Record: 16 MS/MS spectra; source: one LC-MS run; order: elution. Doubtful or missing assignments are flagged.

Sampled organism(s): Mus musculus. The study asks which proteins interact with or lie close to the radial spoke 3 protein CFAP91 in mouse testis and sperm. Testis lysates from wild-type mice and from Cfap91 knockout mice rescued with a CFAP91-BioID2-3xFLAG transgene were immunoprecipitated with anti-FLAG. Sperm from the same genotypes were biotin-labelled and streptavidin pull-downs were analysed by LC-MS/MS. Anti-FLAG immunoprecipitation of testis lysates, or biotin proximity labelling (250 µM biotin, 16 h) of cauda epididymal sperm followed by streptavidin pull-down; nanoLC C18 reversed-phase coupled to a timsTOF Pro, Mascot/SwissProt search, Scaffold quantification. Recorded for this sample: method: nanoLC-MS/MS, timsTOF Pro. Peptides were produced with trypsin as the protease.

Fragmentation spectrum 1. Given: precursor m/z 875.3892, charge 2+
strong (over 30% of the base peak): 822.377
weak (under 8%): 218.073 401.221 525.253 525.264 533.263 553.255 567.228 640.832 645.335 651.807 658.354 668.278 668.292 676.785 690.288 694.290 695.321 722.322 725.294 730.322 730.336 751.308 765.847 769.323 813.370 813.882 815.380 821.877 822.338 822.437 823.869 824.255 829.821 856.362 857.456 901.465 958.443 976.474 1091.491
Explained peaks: no ion series assigned
Sequence: no peptide assigned

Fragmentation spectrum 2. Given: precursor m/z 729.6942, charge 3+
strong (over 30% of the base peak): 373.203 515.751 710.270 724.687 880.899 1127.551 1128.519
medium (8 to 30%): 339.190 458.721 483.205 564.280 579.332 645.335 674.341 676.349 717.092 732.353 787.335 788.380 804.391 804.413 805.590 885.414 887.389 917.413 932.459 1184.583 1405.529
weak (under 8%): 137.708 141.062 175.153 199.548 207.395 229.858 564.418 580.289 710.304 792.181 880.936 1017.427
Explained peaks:
* 373.203 = y3
* 515.751 = y10²⁺
* 564.280 = y11²⁺
* 676.349 = b6
* 788.380 = y8
* 804.391 = y15-H2O²⁺
* 804.413 = b7
* 917.413 = y9
* 932.459 = b8
* 1127.551 = y11
Sequence: (+57.02)-GPRPPNQQQPIEGSDGVEPK (outside chance)

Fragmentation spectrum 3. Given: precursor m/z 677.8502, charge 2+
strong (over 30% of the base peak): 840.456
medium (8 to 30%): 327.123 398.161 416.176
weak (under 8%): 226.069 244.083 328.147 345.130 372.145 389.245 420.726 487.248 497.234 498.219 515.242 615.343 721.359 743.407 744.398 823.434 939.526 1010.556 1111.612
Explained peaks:
* 328.147 = internal-PET
* 389.245 = y3
* 398.161 = b4-H2O
* 416.176 = b4
* 420.726 = y8²⁺
* 487.248 = a5
* 497.234 = b5-H2O
* 515.242 = b5
* 615.343 = y5
* 743.407 = y7
* 823.434 = y8-NH3
* 840.456 = y8
* 939.526 = y9
* 1010.556 = y10
* 1111.612 = y11
Sequence: (+57.02)-GETAVPGAPETLR (uncertain); or GE(+57.02)TAVPGAPETLR (outside chance)
The doubt is over which residue is modified.

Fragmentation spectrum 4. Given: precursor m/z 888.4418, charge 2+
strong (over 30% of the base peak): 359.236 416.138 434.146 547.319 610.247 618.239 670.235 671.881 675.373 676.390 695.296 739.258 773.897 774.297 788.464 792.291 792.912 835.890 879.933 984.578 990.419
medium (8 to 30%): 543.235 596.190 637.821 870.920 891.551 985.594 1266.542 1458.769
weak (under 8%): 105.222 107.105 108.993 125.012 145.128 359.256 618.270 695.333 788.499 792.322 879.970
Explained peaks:
* 359.236 = y3
* 416.138 = b4-H2O
* 434.146 = b4
* 547.319 = y5
* 618.239 = b6
* 671.881 = y13²⁺
* 675.373 = y6
* 774.297 = b8-H2O
* 788.464 = y7
* 792.291 = b8
* 879.933 = prec-NH3²⁺
* 984.578 = y9
Sequence: (+57.02)-SSSDPSSSPVLQTSLAR (uncertain)

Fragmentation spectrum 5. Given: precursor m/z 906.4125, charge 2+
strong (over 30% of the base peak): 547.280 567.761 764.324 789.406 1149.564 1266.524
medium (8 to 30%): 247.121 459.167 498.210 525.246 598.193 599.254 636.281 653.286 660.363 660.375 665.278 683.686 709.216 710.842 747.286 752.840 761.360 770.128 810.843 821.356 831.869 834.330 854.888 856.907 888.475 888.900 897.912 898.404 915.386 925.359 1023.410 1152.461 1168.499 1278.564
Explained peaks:
* 547.280 = y5
* 660.363 = y6
* 747.286 = b6-NH3
* 764.324 = b6
* 789.406 = y7
* 888.475 = y8
* 897.912 = prec-NH3²⁺
* 1023.410 = b8
* 1149.564 = y10
* 1152.461 = b9
Sequence: (+57.02)-FSNQETC(+57.02)VEIGESVR (outside chance)

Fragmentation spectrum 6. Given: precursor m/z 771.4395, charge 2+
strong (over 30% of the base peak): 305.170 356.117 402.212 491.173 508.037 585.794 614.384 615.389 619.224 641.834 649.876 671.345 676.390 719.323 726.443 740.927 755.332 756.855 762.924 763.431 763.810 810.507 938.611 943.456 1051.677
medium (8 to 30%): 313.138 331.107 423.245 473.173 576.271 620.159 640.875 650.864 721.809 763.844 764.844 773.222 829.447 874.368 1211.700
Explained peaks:
* 402.212 = internal-C(+57.02)LK
* 473.173 = b4-H2O
* 614.384 = y6
* 640.875 = y12-H2O²⁺
* 649.876 = y12²⁺
* 762.924 = prec-NH3²⁺
* 763.431 = prec-NH3²⁺ iso1
* 810.507 = y8
* 938.611 = y9
* 1051.677 = y10
* 1211.700 = y11
Sequence: (+57.02)-SVSC(+57.02)LKPVPIVGTK (outside chance)

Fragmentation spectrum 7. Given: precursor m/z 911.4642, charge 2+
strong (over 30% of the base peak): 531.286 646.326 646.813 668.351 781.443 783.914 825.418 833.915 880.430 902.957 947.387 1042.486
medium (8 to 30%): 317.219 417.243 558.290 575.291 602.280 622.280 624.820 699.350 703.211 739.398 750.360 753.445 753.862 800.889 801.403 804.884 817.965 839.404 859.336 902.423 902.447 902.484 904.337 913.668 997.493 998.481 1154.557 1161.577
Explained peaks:
* 317.219 = y3
* 417.243 = b3
* 531.286 = b4
* 558.290 = y6-NH3
* 646.326 = y12²⁺
* 668.351 = b5
* 753.445 = a6
* 781.443 = b6
* 800.889 = b14-H2O²⁺
* 825.418 = y8
* 902.447 = prec-H2O²⁺
* 902.957 = prec-NH3²⁺
* 997.493 = b8
* 1154.557 = y11
Sequence: (+57.02)-VFINHLDTYSSGNIGK (outside chance)

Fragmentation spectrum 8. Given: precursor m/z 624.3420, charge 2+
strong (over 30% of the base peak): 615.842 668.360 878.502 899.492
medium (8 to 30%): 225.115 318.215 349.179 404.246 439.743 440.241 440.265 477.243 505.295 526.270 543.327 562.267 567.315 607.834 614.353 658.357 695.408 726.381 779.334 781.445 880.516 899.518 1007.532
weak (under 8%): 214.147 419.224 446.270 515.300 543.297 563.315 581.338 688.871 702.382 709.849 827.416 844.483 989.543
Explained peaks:
* 446.270 = y3
* 505.295 = y9-H2O²⁺
* 543.327 = y4
* 899.492 = y8
Sequence: (+57.02)-YKGDLAPLWK (outside chance)

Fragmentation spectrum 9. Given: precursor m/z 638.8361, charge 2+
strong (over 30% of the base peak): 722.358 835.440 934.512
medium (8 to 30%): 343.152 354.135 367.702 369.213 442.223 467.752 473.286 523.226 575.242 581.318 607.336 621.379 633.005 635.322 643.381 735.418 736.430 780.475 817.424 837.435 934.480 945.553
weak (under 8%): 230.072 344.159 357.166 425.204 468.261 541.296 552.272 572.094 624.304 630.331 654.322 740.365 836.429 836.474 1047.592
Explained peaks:
* 425.204 = b4-NH3
* 442.223 = b4
* 467.752 = y8²⁺
* 581.318 = y10²⁺
* 630.331 = prec-NH3²⁺
* 635.322 = y5
* 722.358 = y6
* 817.424 = y7-H2O
* 835.440 = y7
* 934.512 = y8
* 1047.592 = y9
Sequence: DNIVISHEPPR (secure)

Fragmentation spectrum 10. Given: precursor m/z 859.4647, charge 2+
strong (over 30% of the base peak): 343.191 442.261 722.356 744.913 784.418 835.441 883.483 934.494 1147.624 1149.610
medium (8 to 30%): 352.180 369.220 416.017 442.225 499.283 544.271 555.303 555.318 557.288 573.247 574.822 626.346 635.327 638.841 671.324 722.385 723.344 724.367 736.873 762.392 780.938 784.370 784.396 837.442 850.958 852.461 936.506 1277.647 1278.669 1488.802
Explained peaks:
* 343.191 = b3
* 369.220 = y3
* 442.225 = internal-LVDN
* 442.261 = b4
* 557.288 = b5
* 635.327 = y5
* 638.841 = y11²⁺
* 671.324 = b6
* 722.356 = y6
* 744.913 = y13²⁺
* 784.418 = b7
* 835.441 = y7
* 850.958 = prec-NH3²⁺
* 883.483 = b8
* 934.494 = y8
* 1488.802 = y13
Sequence: (+57.02)-TALVDNIVISHEPPR (favoured)

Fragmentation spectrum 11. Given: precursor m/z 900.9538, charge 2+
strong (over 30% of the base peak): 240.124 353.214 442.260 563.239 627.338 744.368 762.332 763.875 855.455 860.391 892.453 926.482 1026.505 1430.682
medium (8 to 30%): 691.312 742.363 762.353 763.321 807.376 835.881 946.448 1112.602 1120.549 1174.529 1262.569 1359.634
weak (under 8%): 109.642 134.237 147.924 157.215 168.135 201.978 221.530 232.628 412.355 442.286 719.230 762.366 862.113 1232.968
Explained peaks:
* 353.214 = b3-H2O
* 442.260 = b4
* 563.239 = y5
* 627.338 = b6
* 742.363 = b7
* 762.332 = y7
* 763.875 = y15-NH3²⁺
* 855.455 = b8
* 892.453 = prec-NH3²⁺
* 926.482 = b9
* 946.448 = y9
* 1359.634 = y13
* 1430.682 = y14
Sequence: (+57.02)-VTIANADLALAQGDTDR (favoured)

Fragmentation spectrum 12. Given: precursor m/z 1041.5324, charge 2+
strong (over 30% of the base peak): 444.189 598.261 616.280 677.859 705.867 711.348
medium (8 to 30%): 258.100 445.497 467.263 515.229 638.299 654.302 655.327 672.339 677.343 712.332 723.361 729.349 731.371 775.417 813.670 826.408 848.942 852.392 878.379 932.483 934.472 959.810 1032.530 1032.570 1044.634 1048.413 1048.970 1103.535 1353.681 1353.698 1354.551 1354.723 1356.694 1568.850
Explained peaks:
* 444.189 = b3
* 515.229 = b4
* 598.261 = b5-H2O
* 616.280 = b5
* 711.348 = b6-H2O
* 729.349 = b6
* 775.417 = y14-H2O²⁺
* 826.408 = b7
* 932.483 = y8
* 1032.530 = prec-H2O²⁺
* 1353.698 = y12
Sequence: (+57.02)-AWEATLPPLNDSVQAEKR (uncertain)

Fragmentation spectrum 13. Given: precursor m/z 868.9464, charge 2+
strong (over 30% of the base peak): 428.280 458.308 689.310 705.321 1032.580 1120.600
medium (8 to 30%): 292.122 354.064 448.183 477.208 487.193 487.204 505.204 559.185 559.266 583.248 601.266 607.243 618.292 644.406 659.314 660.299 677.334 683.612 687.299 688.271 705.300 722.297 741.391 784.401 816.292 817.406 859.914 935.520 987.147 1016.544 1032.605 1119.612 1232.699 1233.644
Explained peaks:
* 448.183 = internal-SC(+57.02)SL
* 458.308 = y4
* 477.208 = a4
* 487.193 = b4-H2O
* 505.204 = b4
* 618.292 = b5
* 644.406 = y6
* 705.321 = b6
* 935.520 = y8
* 1032.580 = y9
* 1119.612 = y10
* 1232.699 = y11
Sequence: (+57.02)-LSC(+57.02)SLSPQYSVAIVR (uncertain)

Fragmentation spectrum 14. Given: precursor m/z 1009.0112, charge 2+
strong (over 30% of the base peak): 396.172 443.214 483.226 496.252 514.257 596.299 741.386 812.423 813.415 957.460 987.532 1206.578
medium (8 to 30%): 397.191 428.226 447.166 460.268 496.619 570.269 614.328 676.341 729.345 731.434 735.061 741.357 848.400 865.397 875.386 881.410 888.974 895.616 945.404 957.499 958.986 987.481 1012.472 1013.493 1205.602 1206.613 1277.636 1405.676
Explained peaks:
* 443.214 = internal-EEAL
* 496.252 = b5-H2O
* 514.257 = b5
* 596.299 = b6-NH3
* 676.341 = y6
* 741.386 = b7
* 812.423 = b8
* 987.532 = y9
* 1012.472 = b10-H2O
* 1205.602 = y11
* 1206.613 = y11 iso1
Sequence: (+57.02)-ANLSAVQASMPLTSEEALK (uncertain)

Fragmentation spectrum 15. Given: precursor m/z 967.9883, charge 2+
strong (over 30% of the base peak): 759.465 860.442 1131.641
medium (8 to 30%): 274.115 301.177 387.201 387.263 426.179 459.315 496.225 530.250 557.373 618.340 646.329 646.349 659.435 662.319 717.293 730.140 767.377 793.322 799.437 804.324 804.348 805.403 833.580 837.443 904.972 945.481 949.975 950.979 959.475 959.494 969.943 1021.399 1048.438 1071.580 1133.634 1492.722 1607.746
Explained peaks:
* 387.263 = y3
* 530.250 = b6
* 557.373 = y5
* 646.349 = y11²⁺
* 759.465 = y7
* 804.324 = b8
* 860.442 = y16²⁺
* 959.475 = prec-NH3²⁺
* 1048.438 = b10
* 1131.641 = y10
* 1492.722 = y13
Sequence: (+57.02)-GTLGGSNC(+57.02)PFQTTVAVLR (outside chance)

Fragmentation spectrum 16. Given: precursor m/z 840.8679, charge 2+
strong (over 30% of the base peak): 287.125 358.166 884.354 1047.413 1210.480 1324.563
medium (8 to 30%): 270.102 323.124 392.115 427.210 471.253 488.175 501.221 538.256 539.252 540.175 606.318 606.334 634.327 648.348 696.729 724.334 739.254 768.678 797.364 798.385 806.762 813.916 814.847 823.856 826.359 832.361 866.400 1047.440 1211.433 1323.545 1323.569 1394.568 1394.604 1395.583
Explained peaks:
* 358.166 = b3
* 471.253 = b4
* 538.256 = y4
* 606.318 = a5
* 634.327 = b5
* 724.334 = y5
* 832.361 = prec-NH3²⁺
* 884.354 = y6
* 1047.413 = y7
* 1210.480 = y8
* 1323.569 = y9
* 1324.563 = y9 iso1
* 1394.604 = y10
Sequence: (+57.02)-TQAIYYC(+57.02)WFEDK (favoured)